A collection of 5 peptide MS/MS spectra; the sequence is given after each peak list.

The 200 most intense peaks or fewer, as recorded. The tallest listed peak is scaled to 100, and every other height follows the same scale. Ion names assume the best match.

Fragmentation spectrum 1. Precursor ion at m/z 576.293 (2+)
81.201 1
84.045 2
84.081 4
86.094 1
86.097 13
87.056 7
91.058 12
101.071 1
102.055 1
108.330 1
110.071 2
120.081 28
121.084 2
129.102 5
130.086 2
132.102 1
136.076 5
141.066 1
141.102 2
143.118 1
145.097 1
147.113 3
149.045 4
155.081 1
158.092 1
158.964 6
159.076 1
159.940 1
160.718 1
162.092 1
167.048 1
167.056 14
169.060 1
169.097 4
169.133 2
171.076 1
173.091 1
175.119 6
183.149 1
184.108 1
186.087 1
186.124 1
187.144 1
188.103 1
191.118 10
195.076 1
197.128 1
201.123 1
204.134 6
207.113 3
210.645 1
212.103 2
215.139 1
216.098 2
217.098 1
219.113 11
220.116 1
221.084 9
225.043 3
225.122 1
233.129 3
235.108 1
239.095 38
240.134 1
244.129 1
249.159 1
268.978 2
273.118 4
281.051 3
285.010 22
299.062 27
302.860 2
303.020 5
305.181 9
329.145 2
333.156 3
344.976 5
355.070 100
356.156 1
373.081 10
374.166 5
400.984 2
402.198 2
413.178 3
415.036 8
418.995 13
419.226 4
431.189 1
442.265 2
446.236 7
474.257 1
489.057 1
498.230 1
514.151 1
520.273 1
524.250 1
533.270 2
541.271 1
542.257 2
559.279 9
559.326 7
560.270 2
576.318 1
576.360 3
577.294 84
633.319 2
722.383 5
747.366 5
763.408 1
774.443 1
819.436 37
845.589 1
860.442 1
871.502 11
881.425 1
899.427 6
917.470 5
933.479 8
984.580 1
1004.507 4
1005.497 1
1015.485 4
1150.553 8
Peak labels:
y1	175.119
y4	446.236
y6	722.383
y7	819.436
y8	933.479
y9	1004.507
b2	219.113
b3	333.156
y1-NH3	158.092
b4-NH3	413.178
a2	191.118
internal-YLAA	419.226
imm E-H2O	84.045
imm L/I	86.097
imm N	87.056
imm E	102.055
imm F	120.081
imm Y	136.076
imm F 13C	121.084
b2 13C	220.116
Suggested sequence: FANPYLAAER, probability 0.99

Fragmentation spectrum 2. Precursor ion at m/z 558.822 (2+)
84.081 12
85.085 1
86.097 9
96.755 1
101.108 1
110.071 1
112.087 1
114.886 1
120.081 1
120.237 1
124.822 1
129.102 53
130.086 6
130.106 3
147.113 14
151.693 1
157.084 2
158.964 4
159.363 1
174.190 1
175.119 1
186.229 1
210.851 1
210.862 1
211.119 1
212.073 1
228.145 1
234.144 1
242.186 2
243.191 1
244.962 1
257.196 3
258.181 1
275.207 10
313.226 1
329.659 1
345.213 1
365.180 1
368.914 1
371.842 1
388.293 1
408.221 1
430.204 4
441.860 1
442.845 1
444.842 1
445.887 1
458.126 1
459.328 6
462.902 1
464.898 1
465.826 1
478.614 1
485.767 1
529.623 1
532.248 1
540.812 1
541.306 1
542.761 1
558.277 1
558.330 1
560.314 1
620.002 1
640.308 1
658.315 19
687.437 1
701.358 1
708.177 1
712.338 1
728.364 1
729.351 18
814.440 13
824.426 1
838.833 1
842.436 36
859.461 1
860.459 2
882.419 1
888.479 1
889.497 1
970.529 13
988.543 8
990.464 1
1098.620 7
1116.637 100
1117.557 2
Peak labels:
y1	147.113
y2	275.207
y3	388.293
y4	459.328
y6	687.437
y8	889.497
b2	228.145
b4	430.204
b6	658.315
b6++	329.659
b7	729.351
b7++	365.180
b8	842.436
b9	970.529
b9++	485.767
y1-H2O	129.102
y1-NH3	130.086
y2-H2O	257.196
y2-NH3	258.181
b2-NH3	211.119
b6-H2O	640.308
b8-H2O	824.426
a7	701.358
a8	814.440
p	1116.637
imm K-NH3	84.081
imm L/I	86.097
imm K	101.108
imm R-NH3	112.087
imm K-NH3 13C	85.085
y1-H2O 13C	130.106
Suggested sequence: ARSDLDALKK, probability 0.99

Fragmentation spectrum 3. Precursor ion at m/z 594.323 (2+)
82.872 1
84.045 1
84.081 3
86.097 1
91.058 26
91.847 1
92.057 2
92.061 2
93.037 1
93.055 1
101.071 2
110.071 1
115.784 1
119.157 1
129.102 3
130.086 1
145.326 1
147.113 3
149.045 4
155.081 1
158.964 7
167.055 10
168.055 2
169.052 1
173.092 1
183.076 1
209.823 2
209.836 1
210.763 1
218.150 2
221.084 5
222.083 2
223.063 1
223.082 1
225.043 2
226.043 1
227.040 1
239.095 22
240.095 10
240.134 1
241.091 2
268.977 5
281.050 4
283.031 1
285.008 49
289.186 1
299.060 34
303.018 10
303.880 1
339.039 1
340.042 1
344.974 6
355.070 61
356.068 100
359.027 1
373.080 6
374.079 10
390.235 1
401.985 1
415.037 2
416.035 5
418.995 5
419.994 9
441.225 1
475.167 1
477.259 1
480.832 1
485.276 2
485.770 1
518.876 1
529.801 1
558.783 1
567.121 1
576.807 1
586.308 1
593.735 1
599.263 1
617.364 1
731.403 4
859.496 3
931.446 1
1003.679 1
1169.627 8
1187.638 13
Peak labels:
y1	147.113
y2	218.150
y3	289.186
y4	390.235
y6	617.364
y7	731.403
y8	859.496
y10++	529.801
y1-H2O	129.102
y1-NH3	130.086
y9-H2O++	485.276
y9-NH3++	485.770
b2-H2O	183.076
b8-H2O++	441.225
a2	173.092
p	1187.638
imm E-H2O	84.045
imm K-NH3	84.081
imm L/I	86.097
imm Q	101.071
Suggested sequence: EAQKNNLTAAK, probability 0.90

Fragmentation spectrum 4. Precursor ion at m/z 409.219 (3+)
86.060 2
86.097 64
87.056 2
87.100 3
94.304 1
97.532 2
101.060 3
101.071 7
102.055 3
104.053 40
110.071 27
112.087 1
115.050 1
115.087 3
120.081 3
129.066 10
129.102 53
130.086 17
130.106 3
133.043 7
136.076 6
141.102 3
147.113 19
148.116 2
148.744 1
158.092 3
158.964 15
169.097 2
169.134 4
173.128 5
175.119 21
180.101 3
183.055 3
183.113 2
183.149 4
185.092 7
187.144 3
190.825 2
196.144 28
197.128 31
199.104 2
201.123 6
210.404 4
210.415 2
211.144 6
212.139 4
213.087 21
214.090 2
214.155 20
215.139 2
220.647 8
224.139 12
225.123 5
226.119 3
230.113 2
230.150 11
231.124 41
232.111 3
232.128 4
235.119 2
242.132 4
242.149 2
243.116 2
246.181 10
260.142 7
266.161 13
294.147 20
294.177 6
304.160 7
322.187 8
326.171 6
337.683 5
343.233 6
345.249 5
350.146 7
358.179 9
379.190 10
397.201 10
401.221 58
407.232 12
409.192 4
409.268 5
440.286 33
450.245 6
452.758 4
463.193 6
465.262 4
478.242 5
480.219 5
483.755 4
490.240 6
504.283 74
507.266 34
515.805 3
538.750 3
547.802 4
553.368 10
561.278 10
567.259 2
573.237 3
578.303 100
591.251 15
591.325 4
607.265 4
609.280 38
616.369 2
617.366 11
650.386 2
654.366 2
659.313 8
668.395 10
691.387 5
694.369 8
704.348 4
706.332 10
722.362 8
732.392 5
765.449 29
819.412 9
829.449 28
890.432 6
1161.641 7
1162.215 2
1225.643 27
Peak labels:
y1	147.113
y2	294.147
y3	407.232
y4	504.283
y5	617.366
y6	732.392
y7	829.449
y8++	483.755
y9++	547.802
b2	260.142
b3	397.201
b3++	199.104
b5	609.280
b6	722.362
b7	819.412
y1-H2O	129.102
y1-NH3	130.086
y2-CH4SO	230.150
y3-CH4SO	343.233
y4-CH4SO	440.286
y5-CH4SO	553.368
y6-CH4SO	668.395
y7-CH4SO	765.449
y9-CH4SO++	515.805
b2-H2O	242.132
b2-NH3	243.116
b3-H2O	379.190
b6-H2O	704.348
a6	694.369
p	1225.643
internal-PDL	326.171
internal-HPD	350.146
internal-PLM[Oxidation]	358.179
internal-KHPD	478.242
imm L/I	86.097
imm M	104.053
imm H	110.071
imm L/I 13C	87.100
y1-H2O 13C	130.106
y1 13C	148.116
Suggested sequence: MKHPDLPLM[Oxidation]K, probability 0.99

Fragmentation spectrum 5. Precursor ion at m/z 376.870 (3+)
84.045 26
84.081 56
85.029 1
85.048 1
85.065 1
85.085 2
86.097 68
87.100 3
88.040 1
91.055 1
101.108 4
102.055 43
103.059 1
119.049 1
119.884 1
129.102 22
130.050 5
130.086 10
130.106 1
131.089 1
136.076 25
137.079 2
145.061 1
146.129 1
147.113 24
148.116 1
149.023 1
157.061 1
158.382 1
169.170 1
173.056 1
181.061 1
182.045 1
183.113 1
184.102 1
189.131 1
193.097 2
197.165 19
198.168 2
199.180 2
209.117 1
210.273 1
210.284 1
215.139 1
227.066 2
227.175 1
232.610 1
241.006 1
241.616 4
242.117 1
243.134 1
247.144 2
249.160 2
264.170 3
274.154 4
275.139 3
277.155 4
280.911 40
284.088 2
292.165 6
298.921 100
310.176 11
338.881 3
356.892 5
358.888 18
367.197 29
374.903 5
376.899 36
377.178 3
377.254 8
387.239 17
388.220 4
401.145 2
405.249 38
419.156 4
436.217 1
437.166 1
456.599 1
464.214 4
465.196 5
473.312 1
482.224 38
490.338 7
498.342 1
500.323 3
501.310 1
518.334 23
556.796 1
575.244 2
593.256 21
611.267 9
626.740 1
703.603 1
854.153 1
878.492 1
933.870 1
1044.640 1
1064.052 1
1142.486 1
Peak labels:
y1	147.113
y2	310.176
y3	367.197
y3++	184.102
b4++	274.154
y1-H2O	129.102
y1-NH3	130.086
y2-H2O	292.165
imm Q-NH3	84.045
imm K-NH3	84.081
imm K	101.108
imm Y	136.076
imm Q-NH3 13C	85.048
y1-H2O 13C	130.106
y1-NH3 13C	131.089
imm Y 13C	137.079
y1 13C	148.116
Suggested sequence: ARRYSQGYK, probability 0.90

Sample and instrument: Taxonomy: Nitrososphaera viennensis EN76. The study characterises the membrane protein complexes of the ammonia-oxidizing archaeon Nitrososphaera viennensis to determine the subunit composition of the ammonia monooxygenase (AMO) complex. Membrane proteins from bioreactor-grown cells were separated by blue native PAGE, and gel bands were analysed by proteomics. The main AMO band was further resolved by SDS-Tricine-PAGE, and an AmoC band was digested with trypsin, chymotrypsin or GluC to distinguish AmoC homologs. Membrane fractions were isolated by ultracentrifugation, solubilised with DDM and separated by 3-12% BN-PAGE or 15% SDS-Tricine-PAGE. Gel bands were reduced, alkylated and digested with trypsin, chymotrypsin or GluC, then desalted on C18 StageTips. Analysis by nanoLC-MS/MS on a Q Exactive HF-X with HCD. Enzymatic digestion was performed using trypsin. Processing: isotope clusters collapsed and converted to charge 1; other peaks left as measured.